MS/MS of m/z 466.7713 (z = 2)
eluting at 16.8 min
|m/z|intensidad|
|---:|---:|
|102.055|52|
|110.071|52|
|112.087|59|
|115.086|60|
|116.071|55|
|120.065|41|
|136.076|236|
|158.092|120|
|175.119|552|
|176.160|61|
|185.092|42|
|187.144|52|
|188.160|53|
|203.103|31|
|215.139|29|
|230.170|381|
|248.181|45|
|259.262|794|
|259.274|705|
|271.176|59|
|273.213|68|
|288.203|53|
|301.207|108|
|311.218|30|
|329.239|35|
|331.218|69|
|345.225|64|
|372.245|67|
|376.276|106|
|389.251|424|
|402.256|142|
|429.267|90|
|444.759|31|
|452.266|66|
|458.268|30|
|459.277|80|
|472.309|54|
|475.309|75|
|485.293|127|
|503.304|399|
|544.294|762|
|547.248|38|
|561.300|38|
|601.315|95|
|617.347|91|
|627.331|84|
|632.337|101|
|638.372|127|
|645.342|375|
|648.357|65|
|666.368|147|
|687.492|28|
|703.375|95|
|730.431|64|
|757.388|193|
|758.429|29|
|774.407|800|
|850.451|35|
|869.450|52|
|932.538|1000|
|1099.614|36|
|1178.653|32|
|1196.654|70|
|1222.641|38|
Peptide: [+229.1629]-AAGDTLR
Confidence: 99%
PTMs: a TMT 6/10/11-plex tag on the N-terminus
Elemental formula: C36[13C]4H70N11[15N]O13
Theoretical neutral mass: 931.5290 Da
Intensity explained: 45%
Backbone bonds with an ion: 6 of 6
Organism: Bacillus subtilis
Order not shown by the fragments: none
Marked peaks: 932.538 parent, 544.294 b4, 175.119 y1, 389.251 y3, 230.170 cleaved tag, 645.342 b5, 158.092 y1-NH3, 301.207 b1, 632.337 y6, 617.347 a5, 429.267 b3, 627.331 b5-H2O, 273.213 a1, 372.245 b2, 730.431 a6, 112.087 imm(R-NH3), 271.176 y2-NH3, 288.203 y2, 561.300 y5, 758.429 b6

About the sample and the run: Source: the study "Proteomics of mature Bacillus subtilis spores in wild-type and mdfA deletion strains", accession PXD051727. Taxonomy: Bacillus subtilis PY79. Recorded for this sample: strain: PY79; material: mature spores; extract: high pH reversed-phase peptide fraction; fraction: 2. Protein digestion was performed with trypsin. Instrument of acquisition: Orbitrap Fusion.